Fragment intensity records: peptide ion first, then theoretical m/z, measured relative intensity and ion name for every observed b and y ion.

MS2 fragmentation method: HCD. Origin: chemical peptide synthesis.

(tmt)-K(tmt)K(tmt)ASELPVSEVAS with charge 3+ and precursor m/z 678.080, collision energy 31
106.050 / 4% y1
177.087 / 12% y2
276.155 / 1% y3
616.403 / 10% b5++
672.945 / 33% b6++
721.471 / 4% b7++
771.005 / 28% b8++
814.521 / 18% b9++
879.042 / 100% b10++
928.577 / 18% b11++

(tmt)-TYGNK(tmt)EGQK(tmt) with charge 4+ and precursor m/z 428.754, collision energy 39
376.276 / 100% y1
494.281 / 43% b2
504.334 / 30% y2
511.805 / 14% b5++
524.332 / 35% y5++
551.303 / 16% b3
561.356 / 75% y3
576.327 / 8% b6++
581.353 / 12% y6++
609.864 / 38% y7++
690.398 / 19% y4

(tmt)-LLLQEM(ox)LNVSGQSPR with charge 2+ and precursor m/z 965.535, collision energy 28
175.119 / 7% y1
272.172 / 22% y2
343.254 / 89% b1
359.204 / 21% y3
456.338 / 100% b2
487.262 / 4% y4
544.284 / 23% y5
569.422 / 77% b3
631.316 / 36% y6
697.481 / 40% b4
730.384 / 12% y7
794.412 / 2% y14++
826.524 / 38% b5
844.427 / 22% y8
957.511 / 50% y9
973.559 / 10% b6
1086.643 / 8% b7
1104.547 / 11% y10
1200.686 / 3% b8
1233.589 / 13% y11
1299.754 / 8% b9
1361.648 / 16% y12
1386.786 / 4% b10
1474.732 / 11% y13
1587.816 / 6% y14

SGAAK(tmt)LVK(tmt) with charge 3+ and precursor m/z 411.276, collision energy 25
145.061 / 20% b2
216.098 / 28% b3
238.176 / 1% y2++
287.135 / 9% b4
294.718 / 1% y3++
322.700 / 34% b5++
376.276 / 100% y1
379.242 / 16% b6++
428.776 / 4% b7++
473.347 / 51% y4++
475.344 / 88% y2
508.865 / 40% y5++
544.384 / 12% y6++
572.895 / 4% y7++
588.428 / 56% y3
644.393 / 22% b5
757.477 / 4% b6

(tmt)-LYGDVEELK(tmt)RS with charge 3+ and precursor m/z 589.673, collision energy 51
106.050 / 1% y1
262.151 / 11% y2
343.254 / 62% b1
366.750 / 4% y4++
431.271 / 3% y5++
506.318 / 22% b2
545.327 / 6% y7++
563.339 / 16% b3
619.409 / 3% y3
678.366 / 100% b4
732.493 / 2% y4
777.434 / 8% b5
861.536 / 2% y5
906.477 / 9% b6
1035.520 / 4% b7
1089.646 / 3% y7
1261.695 / 1% y9

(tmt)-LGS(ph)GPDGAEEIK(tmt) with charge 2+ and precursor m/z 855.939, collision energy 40
343.254 / 65% b1
376.276 / 100% y1
400.276 / 40% b2
489.360 / 50% y2
618.402 / 30% y3
747.445 / 15% y4
818.482 / 8% y5
875.504 / 45% y6
1087.583 / 6% y8
1144.605 / 9% y9

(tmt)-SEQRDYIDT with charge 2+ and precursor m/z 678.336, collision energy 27
235.092 / 2% y2
365.706 / 2% b4++
423.219 / 14% b5++
446.245 / 7% b2
504.751 / 3% b6++
561.293 / 8% b7++
574.303 / 1% b3
618.807 / 100% b8++
910.427 / 5% y7
1121.579 / 1% b7

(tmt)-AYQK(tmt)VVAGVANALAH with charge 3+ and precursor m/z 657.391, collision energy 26
156.077 / 100% y1
227.114 / 46% y2
301.207 / 2% b1
340.198 / 5% y3
411.235 / 2% y4
475.297 / 3% b4++
524.831 / 10% b5++
574.366 / 14% b6++
596.315 / 2% y6
609.884 / 13% b7++
638.395 / 10% b8++
687.929 / 17% b9++
689.922 / 1% y12++
723.448 / 14% b10++
752.405 / 2% y8
780.469 / 20% b11++
815.988 / 57% b12++
823.442 / 3% y9
835.483 / 2% y14++
872.530 / 50% b13++
908.048 / 81% b14++
922.510 / 2% y10

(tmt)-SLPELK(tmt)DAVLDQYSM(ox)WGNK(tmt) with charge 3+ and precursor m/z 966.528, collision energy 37
317.202 / 61% b1
376.276 / 35% y1
430.286 / 66% b2
490.319 / 18% y2
547.340 / 63% y3
563.865 / 13% b6++
621.379 / 100% b7++
656.382 / 21% b4
656.897 / 47% b8++
706.432 / 47% b9++
733.419 / 34% y4
762.974 / 22% b10++
769.466 / 5% b5
820.487 / 77% b11++
880.455 / 4% y5
884.516 / 29% b12++
966.048 / 12% b13++
1009.564 / 6% b14++
1241.751 / 8% b7
1411.856 / 3% b9

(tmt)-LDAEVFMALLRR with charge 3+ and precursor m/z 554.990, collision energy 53
175.119 / 66% y1
279.198 / 2% y4++
314.716 / 2% y5++
331.220 / 2% y2
343.254 / 17% b1
380.237 / 2% y6++
444.304 / 2% y3
453.771 / 1% y7++
458.281 / 100% b2
529.318 / 46% b3
557.388 / 2% y4
628.425 / 2% y5
658.361 / 67% b4
757.429 / 13% b5
759.466 / 2% y6
904.498 / 2% b6

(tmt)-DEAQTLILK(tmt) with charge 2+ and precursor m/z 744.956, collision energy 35
345.197 / 60% b1
376.276 / 100% y1
474.240 / 59% b2
489.360 / 77% y2
545.277 / 37% b3
602.444 / 39% y3
673.335 / 42% b4
715.528 / 21% y4
774.383 / 41% b5
816.576 / 20% y5
887.467 / 38% b6
944.634 / 8% y6
1000.551 / 27% b7
1015.671 / 8% y7
1113.635 / 9% b8
1144.714 / 4% y8